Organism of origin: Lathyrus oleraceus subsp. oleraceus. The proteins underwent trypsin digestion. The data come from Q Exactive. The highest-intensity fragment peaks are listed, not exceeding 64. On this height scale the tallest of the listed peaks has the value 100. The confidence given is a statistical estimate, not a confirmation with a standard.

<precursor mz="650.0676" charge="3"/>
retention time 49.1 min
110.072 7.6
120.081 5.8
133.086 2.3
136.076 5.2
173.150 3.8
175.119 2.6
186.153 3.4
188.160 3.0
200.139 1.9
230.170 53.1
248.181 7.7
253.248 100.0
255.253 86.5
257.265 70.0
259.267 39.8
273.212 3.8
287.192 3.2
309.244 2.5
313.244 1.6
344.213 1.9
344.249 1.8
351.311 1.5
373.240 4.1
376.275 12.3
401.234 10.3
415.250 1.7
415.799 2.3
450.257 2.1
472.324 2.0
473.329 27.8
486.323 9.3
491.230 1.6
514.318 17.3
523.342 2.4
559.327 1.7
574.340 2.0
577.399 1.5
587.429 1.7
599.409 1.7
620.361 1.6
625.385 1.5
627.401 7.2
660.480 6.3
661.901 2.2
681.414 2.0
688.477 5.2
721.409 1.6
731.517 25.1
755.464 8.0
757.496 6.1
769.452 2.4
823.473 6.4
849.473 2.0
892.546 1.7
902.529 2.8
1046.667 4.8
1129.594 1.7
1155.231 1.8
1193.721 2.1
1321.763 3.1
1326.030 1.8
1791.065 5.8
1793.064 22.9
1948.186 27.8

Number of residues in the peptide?
Residues: 11.

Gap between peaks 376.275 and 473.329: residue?
Observed 97.054, residue mass 97.053, matched to proline (P).

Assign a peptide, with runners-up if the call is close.
[TMT6plex]-GNIIQFSEK[TMT6plex]PK[TMT6plex] (confidence 99%)

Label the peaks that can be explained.
230.170: cleaved tag | 1948.186: precursor | 473.329: y2 | 514.318: b3 | 376.275: y1 | 401.234: b2 | 486.323: a3 | 755.464: b5 | 627.401: b4 | 120.081: immonium F | 1046.667: y5 | 373.240: a2 | 287.192: b1 | 902.529: b6 | 415.799: y3^2 | 1193.721: y6 | 599.409: a4

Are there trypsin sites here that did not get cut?
None.

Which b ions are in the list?
b1, b2, b3, b4, b5 and b6.